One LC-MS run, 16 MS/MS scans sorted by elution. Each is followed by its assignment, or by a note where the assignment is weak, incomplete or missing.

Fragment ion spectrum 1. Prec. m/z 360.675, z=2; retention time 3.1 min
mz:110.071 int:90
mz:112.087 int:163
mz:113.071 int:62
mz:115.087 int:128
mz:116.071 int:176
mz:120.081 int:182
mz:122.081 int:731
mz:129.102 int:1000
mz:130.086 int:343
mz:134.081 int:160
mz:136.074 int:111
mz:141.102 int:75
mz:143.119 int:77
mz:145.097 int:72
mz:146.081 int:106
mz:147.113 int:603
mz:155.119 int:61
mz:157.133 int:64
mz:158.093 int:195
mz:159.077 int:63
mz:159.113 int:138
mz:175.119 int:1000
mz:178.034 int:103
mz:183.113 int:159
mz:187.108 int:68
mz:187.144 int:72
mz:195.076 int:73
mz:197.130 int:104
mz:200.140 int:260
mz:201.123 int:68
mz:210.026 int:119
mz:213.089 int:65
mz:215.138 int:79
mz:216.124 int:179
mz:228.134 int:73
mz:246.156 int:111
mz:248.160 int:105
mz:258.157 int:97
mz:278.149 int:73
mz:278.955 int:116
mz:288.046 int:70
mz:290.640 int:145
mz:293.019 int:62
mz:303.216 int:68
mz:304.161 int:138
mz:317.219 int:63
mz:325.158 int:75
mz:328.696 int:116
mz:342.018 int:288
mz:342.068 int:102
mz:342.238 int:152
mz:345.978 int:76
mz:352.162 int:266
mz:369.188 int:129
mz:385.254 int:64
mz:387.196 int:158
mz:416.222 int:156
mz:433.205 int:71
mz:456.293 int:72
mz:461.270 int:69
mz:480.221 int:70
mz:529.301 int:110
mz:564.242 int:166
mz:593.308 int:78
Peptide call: no peptide assigned

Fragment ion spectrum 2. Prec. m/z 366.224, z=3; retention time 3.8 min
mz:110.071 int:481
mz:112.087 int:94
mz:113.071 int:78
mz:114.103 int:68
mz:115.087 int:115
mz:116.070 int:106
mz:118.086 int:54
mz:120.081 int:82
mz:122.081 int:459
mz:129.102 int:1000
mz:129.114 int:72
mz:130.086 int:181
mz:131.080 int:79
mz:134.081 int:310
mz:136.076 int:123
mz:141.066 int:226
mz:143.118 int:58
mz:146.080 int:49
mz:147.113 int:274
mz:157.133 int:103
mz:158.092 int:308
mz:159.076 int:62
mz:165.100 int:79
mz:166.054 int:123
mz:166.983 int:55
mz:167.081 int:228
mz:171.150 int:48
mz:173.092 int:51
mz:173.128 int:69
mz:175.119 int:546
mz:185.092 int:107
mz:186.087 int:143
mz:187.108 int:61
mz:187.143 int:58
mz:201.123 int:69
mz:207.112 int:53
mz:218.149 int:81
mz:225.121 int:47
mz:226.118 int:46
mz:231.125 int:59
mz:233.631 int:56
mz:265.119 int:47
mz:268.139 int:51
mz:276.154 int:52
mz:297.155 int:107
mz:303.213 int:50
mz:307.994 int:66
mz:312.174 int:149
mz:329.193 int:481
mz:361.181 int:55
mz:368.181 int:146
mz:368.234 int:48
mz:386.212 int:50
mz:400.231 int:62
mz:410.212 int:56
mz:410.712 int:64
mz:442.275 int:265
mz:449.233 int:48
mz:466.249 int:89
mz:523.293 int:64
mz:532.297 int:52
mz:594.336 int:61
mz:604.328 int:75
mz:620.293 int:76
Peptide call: unidentified

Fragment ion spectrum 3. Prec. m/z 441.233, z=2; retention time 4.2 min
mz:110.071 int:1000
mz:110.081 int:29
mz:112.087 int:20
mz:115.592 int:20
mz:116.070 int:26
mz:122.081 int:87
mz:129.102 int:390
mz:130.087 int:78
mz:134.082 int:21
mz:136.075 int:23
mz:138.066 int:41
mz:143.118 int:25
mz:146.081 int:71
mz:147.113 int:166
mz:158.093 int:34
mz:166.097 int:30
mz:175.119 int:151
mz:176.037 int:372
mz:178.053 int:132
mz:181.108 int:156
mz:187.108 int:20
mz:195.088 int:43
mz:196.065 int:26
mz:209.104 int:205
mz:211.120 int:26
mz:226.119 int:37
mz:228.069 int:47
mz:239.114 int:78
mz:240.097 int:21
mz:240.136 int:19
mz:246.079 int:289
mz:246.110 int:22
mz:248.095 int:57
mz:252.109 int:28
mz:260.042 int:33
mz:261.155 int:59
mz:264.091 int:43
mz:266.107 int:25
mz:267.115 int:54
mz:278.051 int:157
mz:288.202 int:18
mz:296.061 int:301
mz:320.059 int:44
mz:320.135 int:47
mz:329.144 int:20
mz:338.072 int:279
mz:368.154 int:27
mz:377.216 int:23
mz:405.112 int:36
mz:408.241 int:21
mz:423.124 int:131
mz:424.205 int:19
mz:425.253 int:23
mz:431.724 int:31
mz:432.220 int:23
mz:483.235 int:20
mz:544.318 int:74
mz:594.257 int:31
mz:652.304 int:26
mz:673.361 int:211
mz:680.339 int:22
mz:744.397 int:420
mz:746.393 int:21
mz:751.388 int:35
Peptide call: HAEQQIR
Assignment confidence: fair, 70%
Not ruled out: none of these (speculative, 30%)
Interpreted peaks:
y1: 175.119
y2: 288.202
y4: 544.318
y5: 673.361
y6: 744.397
b2: 209.104
b5: 594.257
y1-NH3: 158.093
b3-H2O: 320.135
a2: 181.108
precursor-H2O^2: 432.220
internal-AEQ: 329.144
imm H: 110.071
imm R-NH3: 112.087

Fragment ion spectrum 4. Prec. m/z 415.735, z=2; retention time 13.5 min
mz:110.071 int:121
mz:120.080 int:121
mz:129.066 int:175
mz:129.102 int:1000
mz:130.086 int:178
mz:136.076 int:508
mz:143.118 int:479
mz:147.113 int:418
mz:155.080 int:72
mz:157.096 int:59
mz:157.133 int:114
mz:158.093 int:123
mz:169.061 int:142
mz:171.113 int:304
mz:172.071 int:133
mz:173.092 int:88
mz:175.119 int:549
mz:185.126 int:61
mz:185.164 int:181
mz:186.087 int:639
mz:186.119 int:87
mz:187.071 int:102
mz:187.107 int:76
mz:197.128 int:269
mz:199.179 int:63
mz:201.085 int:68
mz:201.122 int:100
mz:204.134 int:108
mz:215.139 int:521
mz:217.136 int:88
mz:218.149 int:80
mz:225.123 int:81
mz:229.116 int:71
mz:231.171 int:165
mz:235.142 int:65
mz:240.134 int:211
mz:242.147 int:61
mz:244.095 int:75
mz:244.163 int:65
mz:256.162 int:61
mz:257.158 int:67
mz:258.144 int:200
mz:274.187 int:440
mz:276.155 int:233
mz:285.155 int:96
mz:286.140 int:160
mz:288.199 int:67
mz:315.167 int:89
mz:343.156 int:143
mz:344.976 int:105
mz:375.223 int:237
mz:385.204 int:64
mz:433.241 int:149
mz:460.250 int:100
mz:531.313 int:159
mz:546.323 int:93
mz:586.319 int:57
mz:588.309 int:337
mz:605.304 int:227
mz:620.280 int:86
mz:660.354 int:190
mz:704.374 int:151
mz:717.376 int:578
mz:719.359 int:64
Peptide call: unknown

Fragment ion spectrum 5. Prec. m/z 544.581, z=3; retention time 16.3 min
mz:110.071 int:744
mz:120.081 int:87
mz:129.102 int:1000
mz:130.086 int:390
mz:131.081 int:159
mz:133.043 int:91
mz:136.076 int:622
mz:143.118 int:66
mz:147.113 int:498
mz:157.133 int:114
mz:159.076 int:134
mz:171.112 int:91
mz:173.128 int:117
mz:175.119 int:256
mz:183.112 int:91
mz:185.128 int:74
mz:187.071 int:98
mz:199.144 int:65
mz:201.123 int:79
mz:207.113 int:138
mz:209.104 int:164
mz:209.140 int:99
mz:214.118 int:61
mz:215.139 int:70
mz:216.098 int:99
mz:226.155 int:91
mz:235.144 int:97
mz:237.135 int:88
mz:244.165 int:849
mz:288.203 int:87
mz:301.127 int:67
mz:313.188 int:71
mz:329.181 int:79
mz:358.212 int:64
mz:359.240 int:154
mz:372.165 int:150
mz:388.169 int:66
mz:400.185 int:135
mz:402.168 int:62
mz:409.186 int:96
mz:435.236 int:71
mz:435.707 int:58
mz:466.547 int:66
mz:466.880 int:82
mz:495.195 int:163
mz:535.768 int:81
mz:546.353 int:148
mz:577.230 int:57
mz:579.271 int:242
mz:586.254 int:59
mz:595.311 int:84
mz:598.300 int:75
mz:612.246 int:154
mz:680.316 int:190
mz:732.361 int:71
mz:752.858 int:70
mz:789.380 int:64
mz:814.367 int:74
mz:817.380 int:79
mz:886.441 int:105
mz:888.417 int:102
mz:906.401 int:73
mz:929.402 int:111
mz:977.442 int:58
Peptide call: IGNM(ox)PGC(cam)NFHEAIR
Assignment confidence: speculative, 35%
Not ruled out: IGNMPGC(cam)NYHEAIR (speculative, 10%); none of these (tentative, 55%)
Different peptides fit this precursor.
Interpreted peaks, assuming the first:
y1: 175.119
y2: 288.203
y3: 359.240
b2: 171.112
a2: 143.118
imm H: 110.071
imm F: 120.081
imm C(cam): 133.043

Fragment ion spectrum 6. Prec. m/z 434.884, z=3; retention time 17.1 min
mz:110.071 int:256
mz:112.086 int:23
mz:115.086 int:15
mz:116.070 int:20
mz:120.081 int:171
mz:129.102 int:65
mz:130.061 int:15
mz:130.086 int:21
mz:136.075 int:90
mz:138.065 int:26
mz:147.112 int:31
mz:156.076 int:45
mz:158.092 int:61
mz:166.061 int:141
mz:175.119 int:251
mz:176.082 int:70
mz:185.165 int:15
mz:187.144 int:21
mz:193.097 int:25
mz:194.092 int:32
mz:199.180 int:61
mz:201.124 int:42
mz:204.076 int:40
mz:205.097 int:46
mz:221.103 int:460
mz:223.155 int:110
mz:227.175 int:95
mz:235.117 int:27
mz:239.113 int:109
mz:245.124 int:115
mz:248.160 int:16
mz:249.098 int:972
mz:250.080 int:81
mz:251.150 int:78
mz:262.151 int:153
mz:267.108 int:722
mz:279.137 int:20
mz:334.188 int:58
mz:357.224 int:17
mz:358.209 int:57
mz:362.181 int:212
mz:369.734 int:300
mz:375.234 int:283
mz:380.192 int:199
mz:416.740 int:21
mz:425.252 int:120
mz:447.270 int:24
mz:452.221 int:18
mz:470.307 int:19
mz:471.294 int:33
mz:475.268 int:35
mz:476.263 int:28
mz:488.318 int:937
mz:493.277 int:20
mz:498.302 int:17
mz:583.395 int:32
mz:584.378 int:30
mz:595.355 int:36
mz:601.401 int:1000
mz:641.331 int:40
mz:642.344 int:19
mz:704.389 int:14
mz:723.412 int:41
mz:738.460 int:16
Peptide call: no peptide assigned

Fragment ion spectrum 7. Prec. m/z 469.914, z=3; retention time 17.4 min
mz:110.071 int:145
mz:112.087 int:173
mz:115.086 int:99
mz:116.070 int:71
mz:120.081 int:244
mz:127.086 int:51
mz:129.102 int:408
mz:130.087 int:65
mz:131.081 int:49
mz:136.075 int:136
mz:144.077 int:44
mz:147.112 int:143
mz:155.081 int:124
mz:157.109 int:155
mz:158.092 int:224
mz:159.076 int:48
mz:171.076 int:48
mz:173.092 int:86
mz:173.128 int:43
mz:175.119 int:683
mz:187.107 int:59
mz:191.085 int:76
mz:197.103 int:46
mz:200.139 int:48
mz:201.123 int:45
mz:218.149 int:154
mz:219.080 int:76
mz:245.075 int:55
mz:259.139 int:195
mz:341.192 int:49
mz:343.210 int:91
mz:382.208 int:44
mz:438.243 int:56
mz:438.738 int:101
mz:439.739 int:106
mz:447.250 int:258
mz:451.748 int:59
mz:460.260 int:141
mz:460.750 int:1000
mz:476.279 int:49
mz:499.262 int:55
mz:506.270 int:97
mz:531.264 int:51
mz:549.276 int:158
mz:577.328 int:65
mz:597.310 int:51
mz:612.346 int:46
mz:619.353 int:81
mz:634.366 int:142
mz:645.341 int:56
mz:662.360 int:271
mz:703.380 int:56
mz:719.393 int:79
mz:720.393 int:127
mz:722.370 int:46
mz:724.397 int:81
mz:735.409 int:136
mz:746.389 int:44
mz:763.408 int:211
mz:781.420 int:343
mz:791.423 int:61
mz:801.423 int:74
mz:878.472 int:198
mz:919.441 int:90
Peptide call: not identified

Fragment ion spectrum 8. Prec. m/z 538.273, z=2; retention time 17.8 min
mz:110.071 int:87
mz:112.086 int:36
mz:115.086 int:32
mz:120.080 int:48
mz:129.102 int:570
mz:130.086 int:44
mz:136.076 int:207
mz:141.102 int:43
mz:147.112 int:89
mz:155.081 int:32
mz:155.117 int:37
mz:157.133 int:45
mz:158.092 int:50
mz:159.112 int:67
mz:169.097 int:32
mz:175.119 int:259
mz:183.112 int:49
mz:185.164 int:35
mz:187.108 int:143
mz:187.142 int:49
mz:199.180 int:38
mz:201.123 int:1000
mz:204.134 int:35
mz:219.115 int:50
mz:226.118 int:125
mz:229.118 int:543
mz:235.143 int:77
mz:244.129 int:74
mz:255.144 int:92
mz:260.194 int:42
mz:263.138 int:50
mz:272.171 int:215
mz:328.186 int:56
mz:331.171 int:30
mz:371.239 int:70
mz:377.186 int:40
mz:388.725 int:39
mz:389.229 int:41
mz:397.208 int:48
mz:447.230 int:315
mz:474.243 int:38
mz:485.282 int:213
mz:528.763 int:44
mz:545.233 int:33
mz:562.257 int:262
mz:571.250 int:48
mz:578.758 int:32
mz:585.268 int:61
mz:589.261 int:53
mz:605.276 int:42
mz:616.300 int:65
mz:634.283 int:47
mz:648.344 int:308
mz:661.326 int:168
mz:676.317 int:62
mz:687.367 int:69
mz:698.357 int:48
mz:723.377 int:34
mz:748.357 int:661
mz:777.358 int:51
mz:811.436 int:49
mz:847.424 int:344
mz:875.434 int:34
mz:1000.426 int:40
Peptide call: DIVSVDGSQR
Assignment confidence: good, 95%
Share of listed intensity explained: 52%; Cleavages seen: 6 of 9; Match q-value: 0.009
Interpreted peaks:
y1: 175.119
y4: 447.230
y5: 562.257
y6: 661.326
y7: 748.357
y8: 847.424
b2: 229.118
b3: 328.186
y1-NH3: 158.092
y5-NH3: 545.233
b4-H2O: 397.208
a2: 201.123
internal-VS-CO: 159.112
internal-VS-H2O: 169.097
internal-VS: 187.108
imm R-NH3: 112.086

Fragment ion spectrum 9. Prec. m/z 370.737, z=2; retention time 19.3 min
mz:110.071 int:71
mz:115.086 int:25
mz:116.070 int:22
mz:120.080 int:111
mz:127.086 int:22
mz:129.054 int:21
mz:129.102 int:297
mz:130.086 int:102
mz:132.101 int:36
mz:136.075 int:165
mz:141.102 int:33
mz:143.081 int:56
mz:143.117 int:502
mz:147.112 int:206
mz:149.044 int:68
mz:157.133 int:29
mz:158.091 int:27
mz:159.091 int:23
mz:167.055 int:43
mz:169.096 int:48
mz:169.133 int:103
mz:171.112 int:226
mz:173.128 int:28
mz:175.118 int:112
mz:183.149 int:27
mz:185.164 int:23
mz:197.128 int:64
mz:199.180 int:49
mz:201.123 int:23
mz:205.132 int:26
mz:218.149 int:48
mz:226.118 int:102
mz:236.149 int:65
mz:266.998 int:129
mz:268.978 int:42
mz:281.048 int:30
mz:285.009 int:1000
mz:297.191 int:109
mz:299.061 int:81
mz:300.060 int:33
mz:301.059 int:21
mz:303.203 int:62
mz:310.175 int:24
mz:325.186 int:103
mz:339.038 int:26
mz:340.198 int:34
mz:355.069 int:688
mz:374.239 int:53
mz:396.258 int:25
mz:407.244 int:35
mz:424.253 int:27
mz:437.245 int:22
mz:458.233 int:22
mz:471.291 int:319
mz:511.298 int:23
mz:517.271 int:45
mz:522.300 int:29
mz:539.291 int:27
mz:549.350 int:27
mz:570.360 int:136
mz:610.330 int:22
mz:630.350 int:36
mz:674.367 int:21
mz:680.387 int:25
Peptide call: GIVPAGVK
Assignment confidence: fair, 80%
Not ruled out: none of these (speculative, 20%)
Interpreted peaks:
y1: 147.112
y3: 303.203
y4: 374.239
y5: 471.291
y5^2: 236.149
y6: 570.360
b2: 171.112
y1-H2O: 129.102
y1-NH3: 130.086
a2: 143.117
internal-PAG: 226.118
internal-VPAG: 325.186

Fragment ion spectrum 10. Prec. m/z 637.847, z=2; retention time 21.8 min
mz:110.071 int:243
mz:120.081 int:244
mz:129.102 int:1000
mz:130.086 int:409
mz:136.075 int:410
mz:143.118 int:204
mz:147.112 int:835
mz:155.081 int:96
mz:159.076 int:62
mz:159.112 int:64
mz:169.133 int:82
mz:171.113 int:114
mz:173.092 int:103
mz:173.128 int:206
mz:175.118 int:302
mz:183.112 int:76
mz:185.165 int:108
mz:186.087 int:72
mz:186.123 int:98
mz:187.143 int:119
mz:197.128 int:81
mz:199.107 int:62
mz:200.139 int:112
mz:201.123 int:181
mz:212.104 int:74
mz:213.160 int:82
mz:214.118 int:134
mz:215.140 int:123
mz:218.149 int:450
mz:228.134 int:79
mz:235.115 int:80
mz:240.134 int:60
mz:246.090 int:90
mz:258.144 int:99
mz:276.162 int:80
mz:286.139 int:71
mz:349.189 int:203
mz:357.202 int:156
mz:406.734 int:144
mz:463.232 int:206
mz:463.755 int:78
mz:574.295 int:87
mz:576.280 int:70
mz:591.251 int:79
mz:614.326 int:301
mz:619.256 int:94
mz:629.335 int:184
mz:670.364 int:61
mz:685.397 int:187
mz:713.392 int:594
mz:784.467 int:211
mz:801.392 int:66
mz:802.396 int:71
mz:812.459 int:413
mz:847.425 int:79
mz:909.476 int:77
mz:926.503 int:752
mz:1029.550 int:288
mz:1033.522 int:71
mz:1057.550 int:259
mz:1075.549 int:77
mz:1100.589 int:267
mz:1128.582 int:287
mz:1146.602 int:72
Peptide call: RLTENVVNMAK
Assignment confidence: good, 90%
Share of listed intensity explained: 68%; Cleavages seen: 6 of 10; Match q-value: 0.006
Interpreted peaks:
y1: 147.112
y2: 218.149
y3: 349.189
y4: 463.232
b5: 614.326
b6: 713.392
b6^2: 357.202
b7: 812.459
b7^2: 406.734
b8: 926.503
b8^2: 463.755
b9: 1057.550
b10: 1128.582
y1-H2O: 129.102
y1-NH3: 130.086
y2-H2O: 200.139
y2-NH3: 201.123
b8-NH3: 909.476
a6: 685.397
a7: 784.467
a9: 1029.550
a10: 1100.589
precursor-NH3^2: 629.335
internal-NV-CO: 186.123
internal-LT-CO: 187.143
internal-LT-H2O: 197.128
internal-NV: 214.118
internal-LT: 215.140
internal-NM: 246.090

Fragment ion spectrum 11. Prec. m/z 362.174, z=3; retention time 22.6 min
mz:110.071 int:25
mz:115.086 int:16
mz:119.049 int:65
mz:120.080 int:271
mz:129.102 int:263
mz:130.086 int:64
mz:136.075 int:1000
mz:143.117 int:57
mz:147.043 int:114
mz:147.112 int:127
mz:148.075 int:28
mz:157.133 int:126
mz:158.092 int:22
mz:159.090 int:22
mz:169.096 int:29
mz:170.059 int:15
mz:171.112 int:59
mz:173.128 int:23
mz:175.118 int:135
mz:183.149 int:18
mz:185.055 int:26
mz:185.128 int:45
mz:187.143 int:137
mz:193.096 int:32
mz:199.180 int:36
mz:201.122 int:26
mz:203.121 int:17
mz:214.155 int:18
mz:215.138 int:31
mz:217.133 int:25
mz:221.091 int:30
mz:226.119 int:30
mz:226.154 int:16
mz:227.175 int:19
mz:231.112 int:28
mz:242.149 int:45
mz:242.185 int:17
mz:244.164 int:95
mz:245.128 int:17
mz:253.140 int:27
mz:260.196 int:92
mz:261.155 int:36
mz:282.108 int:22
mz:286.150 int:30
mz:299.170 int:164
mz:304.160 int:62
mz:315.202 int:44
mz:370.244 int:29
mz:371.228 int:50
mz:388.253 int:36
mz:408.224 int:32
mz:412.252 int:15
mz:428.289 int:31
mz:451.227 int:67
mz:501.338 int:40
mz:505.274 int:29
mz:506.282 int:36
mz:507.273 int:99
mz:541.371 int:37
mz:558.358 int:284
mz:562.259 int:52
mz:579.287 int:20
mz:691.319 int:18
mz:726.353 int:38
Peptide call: DDKFQFER
Assignment confidence: good, 90%
Share of listed intensity explained: 16%; Cleavages seen: 5 of 7; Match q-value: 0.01
Interpreted peaks:
y1: 175.118
y2: 304.160
y3: 451.227
y3^2: 226.119
y4: 579.287
y5: 726.353
y1-NH3: 158.092
y2-H2O: 286.150
y4-NH3: 562.259
imm F: 120.080

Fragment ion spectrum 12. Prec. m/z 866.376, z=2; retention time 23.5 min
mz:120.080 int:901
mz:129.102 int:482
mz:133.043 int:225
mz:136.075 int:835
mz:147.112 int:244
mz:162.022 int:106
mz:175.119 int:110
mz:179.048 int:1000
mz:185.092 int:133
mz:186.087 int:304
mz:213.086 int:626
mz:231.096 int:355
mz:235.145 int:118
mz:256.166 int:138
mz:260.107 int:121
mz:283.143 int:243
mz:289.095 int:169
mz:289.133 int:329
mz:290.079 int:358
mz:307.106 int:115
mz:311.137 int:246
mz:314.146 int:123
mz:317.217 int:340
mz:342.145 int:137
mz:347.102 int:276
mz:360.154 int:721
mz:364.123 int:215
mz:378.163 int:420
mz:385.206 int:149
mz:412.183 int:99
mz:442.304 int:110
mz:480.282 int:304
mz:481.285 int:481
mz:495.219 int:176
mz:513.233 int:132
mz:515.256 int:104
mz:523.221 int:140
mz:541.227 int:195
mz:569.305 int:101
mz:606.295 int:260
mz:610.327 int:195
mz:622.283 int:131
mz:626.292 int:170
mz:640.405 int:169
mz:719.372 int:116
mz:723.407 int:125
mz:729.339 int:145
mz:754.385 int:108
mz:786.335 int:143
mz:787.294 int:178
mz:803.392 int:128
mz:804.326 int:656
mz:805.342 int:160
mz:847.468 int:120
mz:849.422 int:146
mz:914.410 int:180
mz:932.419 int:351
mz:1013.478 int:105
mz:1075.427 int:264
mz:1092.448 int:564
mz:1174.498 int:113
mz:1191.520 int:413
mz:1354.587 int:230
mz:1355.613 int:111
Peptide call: ETFYVC(cam)KPSQGAGQC(cam)
Assignment confidence: firm, 99%
Share of listed intensity explained: 68%; Cleavages seen: 10 of 14; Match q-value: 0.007
Interpreted peaks:
y1: 179.048
y2: 307.106
y3: 364.123
y8: 804.326
y9: 932.419
y10: 1092.448
y11: 1191.520
y12: 1354.587
b2: 231.096
b3: 378.163
b4: 541.227
b8^2: 513.233
y2-H2O: 289.095
y2-NH3: 290.079
y3-NH3: 347.102
y8-NH3: 787.294
y9-H2O: 914.410
y10-NH3: 1075.427
y11-NH3: 1174.498
b2-H2O: 213.086
b3-H2O: 360.154
b4-H2O: 523.221
b5-H2O: 622.283
internal-PS: 185.092
internal-QG: 186.087
internal-VC(cam): 260.107
internal-FY-CO: 283.143
internal-C(cam)K: 289.133
internal-FY: 311.137
internal-QGAG: 314.146
internal-TFY: 412.183
imm F: 120.080
imm C(cam): 133.043
imm Y: 136.075

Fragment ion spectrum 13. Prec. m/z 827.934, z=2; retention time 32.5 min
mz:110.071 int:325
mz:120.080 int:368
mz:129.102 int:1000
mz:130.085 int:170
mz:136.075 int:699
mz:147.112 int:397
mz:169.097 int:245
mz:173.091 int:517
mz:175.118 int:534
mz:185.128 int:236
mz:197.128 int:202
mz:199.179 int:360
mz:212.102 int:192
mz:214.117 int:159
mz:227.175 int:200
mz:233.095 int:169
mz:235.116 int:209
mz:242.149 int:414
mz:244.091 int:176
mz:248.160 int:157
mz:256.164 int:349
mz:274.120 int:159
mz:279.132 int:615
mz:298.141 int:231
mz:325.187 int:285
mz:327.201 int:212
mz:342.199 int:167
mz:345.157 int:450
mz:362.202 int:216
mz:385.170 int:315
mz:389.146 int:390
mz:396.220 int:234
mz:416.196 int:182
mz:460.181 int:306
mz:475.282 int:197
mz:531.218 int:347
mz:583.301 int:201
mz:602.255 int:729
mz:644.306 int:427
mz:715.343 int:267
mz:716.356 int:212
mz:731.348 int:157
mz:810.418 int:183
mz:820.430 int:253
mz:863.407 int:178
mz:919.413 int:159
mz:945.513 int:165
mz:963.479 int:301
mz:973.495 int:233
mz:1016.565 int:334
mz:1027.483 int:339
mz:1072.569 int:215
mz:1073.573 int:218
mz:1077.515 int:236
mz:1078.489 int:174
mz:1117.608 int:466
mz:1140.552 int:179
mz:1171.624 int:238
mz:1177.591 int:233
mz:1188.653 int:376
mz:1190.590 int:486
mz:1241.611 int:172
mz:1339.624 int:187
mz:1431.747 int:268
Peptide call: TAIQTIGNM(ox)SFINTK
Assignment confidence: good, 90%
Share of listed intensity explained: 21%; Cleavages seen: 7 of 14; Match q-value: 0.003
Interpreted peaks:
y1: 147.112
y2: 248.160
y3: 362.202
y4: 475.282
y9: 1027.483
y11: 1241.611
b2: 173.091
y1-H2O: 129.102
y1-NH3: 130.085
y9-CH4SO: 963.479
b4-H2O: 396.220
imm F: 120.080

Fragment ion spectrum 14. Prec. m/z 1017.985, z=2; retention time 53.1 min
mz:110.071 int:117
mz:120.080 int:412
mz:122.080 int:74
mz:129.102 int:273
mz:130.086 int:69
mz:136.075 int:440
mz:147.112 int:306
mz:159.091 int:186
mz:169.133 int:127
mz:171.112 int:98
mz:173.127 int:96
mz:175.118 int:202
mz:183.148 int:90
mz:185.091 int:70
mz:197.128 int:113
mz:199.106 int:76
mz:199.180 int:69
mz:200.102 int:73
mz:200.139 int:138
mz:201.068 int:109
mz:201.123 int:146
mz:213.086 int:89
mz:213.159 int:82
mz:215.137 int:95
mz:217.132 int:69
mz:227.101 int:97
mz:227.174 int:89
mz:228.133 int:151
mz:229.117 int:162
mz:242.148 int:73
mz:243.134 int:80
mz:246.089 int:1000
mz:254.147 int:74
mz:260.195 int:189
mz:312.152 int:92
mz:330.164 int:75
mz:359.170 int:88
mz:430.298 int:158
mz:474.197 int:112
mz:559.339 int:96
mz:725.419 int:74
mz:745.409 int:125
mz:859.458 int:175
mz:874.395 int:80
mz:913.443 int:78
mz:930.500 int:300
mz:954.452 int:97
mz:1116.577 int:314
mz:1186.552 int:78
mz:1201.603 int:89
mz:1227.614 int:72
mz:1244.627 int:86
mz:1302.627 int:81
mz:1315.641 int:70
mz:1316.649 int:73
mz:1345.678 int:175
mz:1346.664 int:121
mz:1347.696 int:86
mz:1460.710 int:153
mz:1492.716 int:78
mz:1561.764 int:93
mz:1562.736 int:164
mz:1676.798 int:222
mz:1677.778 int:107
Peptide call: none found

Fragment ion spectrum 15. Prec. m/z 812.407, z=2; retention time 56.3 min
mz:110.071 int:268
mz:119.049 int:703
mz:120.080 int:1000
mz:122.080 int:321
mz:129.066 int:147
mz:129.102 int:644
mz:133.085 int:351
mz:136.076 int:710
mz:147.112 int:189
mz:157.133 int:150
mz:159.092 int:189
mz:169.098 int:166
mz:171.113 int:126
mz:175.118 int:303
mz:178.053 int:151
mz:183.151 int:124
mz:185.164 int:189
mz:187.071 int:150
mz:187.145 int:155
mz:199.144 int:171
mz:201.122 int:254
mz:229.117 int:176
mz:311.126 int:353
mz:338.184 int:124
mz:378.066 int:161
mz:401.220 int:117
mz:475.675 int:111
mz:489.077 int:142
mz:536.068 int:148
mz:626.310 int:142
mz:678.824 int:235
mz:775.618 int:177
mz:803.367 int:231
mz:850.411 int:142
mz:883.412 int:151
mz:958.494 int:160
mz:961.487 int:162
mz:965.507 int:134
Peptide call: no confident match

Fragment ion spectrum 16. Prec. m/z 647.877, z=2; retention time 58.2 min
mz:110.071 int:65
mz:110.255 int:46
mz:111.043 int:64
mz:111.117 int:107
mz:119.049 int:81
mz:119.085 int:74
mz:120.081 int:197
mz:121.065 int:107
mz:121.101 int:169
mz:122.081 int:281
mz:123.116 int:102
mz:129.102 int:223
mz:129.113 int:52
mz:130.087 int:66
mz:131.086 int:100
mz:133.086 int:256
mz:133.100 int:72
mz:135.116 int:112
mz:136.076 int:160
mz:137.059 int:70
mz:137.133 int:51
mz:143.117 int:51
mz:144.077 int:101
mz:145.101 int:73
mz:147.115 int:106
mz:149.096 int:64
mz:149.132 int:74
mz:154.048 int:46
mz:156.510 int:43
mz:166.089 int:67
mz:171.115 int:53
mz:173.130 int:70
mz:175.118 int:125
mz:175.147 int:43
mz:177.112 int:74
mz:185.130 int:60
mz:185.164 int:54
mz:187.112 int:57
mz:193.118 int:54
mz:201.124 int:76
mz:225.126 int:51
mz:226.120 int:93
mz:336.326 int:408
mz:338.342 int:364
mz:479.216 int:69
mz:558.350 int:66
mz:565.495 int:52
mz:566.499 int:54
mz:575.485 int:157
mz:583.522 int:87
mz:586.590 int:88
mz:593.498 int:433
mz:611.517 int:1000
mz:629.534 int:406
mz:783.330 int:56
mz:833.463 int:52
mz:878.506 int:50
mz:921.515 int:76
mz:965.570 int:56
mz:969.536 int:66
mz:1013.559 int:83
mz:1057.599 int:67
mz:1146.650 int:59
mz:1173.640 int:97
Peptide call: unknown

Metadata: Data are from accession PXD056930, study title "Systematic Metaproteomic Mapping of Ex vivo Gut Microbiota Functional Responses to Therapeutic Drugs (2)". Experimental condition: organism: human gut metagenome; material: feces (ex vivo cultured gut microbiota). The enzyme used for digestion was trypsin. Acquired on Orbitrap Exploris 480 with HCD.